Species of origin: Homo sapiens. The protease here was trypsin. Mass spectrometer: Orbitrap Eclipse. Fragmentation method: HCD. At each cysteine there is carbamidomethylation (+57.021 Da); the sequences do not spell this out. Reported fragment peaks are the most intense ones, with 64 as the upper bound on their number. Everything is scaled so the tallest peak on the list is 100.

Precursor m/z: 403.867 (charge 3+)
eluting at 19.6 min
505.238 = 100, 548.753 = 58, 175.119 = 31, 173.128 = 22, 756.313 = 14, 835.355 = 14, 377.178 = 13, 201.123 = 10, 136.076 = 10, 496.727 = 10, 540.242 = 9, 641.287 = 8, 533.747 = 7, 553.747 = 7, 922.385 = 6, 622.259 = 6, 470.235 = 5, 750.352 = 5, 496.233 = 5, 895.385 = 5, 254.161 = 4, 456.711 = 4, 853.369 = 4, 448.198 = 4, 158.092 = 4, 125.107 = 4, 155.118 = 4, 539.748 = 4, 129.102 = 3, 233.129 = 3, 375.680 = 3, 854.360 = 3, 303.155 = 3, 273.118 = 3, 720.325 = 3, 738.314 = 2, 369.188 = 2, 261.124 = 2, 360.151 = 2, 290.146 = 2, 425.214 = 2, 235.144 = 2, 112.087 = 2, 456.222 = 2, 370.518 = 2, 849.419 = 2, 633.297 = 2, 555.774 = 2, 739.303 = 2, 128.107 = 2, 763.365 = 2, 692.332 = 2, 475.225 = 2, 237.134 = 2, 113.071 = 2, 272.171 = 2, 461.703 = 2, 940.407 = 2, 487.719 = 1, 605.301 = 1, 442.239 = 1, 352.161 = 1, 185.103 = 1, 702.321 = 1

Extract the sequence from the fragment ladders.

Precursor m/z = 403.867, charge = 3+, neutral mass = 1208.579 Da.

y series from the C-terminal end, starting value H2O + H+ (19.018):
y1 175.119: +156.101 = R
y2 290.146: +115.027 = D
y3 377.178: +87.032 = S
y4 540.242: +163.064 = Y
y5 641.287: +101.045 = T
y6 756.313: +115.026 = D
From the last y ion to the intact peptide (MH+): 453.27 = residues not identified by this step

Reading, N- to C-terminus: <gap 453.27>DTYSDR (unresolved stretches are given as masses).

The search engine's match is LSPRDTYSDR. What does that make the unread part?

LSPR accounts for the 453.27 gap (calc. 453.270).
The whole peptide comes to 1208.579 Da, against 1208.579 measured.

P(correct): 99%
Annotation: 112.087: Imm-R-NH3, 136.076: Imm-Y, 158.092: y1-NH3, 173.128: a2, 175.119: y1, 201.123: b2, 254.161: internal-PR, 273.118: y2-NH3, 290.146: y2, 360.151: y3-NH3, 369.188: internal-PRD, 377.178: y3, 448.198: y7-NH3²⁺, 456.222: internal-SPRD, 456.711: y7²⁺, 470.235: internal-PRDT, 496.233: y8-H2O²⁺, 496.727: y8-NH3²⁺, 505.238: y8²⁺, 539.748: y9-H2O²⁺, 540.242: y4, 548.753: y9²⁺, 633.297: internal-PRDTY, 641.287: y5, 720.325: internal-PRDTYS, 756.313: y6, 895.385: y7-NH3